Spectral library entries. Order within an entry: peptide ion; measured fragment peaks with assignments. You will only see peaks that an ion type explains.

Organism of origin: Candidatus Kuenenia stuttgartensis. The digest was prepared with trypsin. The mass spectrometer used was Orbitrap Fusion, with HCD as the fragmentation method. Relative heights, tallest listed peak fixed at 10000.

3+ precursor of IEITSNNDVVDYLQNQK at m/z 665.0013
129.103;793 = y1-H2O+
136.076;4365 = Imm-Y
147.114;836 = y1+
187.109;794 = internal DV-CO
215.104;1169 = internal DV
215.140;3796 = a2+
230.078;676 = internal ND
243.110;912 = internal QN
243.135;5859 = b2+
251.104;1313 = internal DY-CO
258.146;1191 = y2-NH3+
275.172;651 = y2+
279.099;770 = internal DY
344.122;802 = internal NND
356.220;1350 = b3+
372.190;1345 = y3-NH3+
378.168;828 = internal VDY
389.216;3826 = y3+
392.186;621 = internal DYL
431.154;1582 = internal SNND
457.268;1659 = b4+
499.265;1342 = y4-H2O+
500.249;2915 = y4-NH3+
517.276;3696 = y4+
526.290;706 = b5-H2O+
630.360;5015 = y5+
640.332;724 = b6-H2O+
658.344;970 = b6+
772.387;620 = b7+
793.424;4585 = y6+
870.387;1155 = b8-NH3+
887.415;4705 = b8+
891.425;1102 = y7-NH3+
908.452;10000 = y7+
990.494;1107 = y8-NH3+
1007.521;8389 = y8+
1106.588;1052 = y9+
Match confidence: 99%